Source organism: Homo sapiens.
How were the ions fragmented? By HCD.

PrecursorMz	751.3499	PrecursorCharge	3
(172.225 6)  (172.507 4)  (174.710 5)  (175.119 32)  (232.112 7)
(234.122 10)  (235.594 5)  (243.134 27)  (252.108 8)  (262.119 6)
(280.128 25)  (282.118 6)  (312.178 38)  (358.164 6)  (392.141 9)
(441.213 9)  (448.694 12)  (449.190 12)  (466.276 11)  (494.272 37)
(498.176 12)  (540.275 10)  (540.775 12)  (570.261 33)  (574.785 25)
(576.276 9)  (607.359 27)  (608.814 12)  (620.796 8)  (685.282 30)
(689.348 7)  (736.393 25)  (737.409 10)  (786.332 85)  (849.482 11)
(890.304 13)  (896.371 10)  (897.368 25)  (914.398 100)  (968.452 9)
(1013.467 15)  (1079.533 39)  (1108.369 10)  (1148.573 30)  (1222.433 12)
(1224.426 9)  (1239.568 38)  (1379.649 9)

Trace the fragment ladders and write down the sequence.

The 3+ precursor ion, m/z 751.3499, has neutral mass 2251.028 Da.

y series, reading in from the C-terminus, initial value water plus a proton (19.018):
y1 175.119: +156.101 = R
y2 312.178: +137.059 = H
y3 441.213: +129.035 = E
y4 570.261: +129.048 = E
y5 685.282: +115.021 = D
y6 786.332: +101.050 = T
y7 914.398: +128.066 = Q
y8 1013.467: +99.069 = V
Spacing between the final y ion and MH+: 1238.57 = a gap of unknown composition

b ions in order from the N-terminus, measured from a proton (1.007):
b? 494.272: +493.265 = a gap of unknown composition
b? 607.359: +113.087 = L/I
b? 736.393: +129.034 = E
b? 849.482: +113.089 = L/I
b? 1079.533: +230.051 = a mass that would fit D + D
b? 1239.568: +160.035 = C(+57.02)

Partial sequence: <gap 493.265>LEL<gap 230.051>C[+57.0215]VQTDEEHR. Leu and Ile weigh the same, so both are written L.

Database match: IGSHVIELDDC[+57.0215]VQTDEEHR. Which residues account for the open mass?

IGSHV weighs 493.265, for the gap of 493.265.
DD weighs 230.054, for the gap of 230.051.
Its calculated mass is 2251.018 Da, and the precursor gives 2251.028.

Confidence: high
Ion assignments: y1 (175.119); internal-IE (243.134); internal-GSH (282.118); y2 (312.178); y3 (441.213); y7-18^2 (448.694); y7-17^2 (449.190); a5 (466.276); b5 (494.272); b10^2 (540.275); b10^2 M+1 (540.775); y4 (570.261); b6 (607.359); y5 (685.282); b7 (736.393); y6 (786.332); b8 (849.482); y7-18 (896.371); y7-17 (897.368); y7 (914.398); y8 (1013.467); b10 (1079.533); b11 (1239.568)